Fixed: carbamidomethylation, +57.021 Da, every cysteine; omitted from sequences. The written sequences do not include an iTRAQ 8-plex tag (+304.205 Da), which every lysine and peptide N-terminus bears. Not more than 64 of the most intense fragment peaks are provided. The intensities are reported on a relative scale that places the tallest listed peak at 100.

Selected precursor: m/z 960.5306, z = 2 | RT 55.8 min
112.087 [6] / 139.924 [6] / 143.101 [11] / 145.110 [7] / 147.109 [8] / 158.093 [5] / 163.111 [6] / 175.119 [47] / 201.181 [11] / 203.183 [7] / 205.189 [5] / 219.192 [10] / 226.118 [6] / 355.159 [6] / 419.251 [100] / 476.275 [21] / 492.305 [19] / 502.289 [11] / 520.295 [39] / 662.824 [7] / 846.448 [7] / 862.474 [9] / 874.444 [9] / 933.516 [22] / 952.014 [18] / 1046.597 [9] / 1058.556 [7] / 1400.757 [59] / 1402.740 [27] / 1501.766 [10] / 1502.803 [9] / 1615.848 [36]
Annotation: 112.087 [R-NH3 immonium], 158.093 [y1-NH3], 175.119 [y1], 226.118 [int(PQ)], 355.159 [int(PQE)], 419.251 [b1], 492.305 [a2], 502.289 [b2-H2O], 520.295 [b2], 862.474 [y8], 874.444 [b5], 933.516 [y9], 952.014 [parent-NH3^2+], 1046.597 [y10], 1058.556 [b7], 1400.757 [y13], 1501.766 [y14], 1615.848 [b13-NH3]
Possible peptides:
  NTPQEIAMATVTALR - 0.90
Modifications: only the fixed ones; Calculated monoisotopic mass: 1919.0453 Da; Error: +0.7 ppm; Bond coverage: 6 of 14; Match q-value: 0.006; Protein match: Fructose-bisphosphate aldolase (A0A162BDB6); Observed mass: 1919.047 Da

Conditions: Peptides were produced with trypsin as the protease. Instrument = Q Exactive.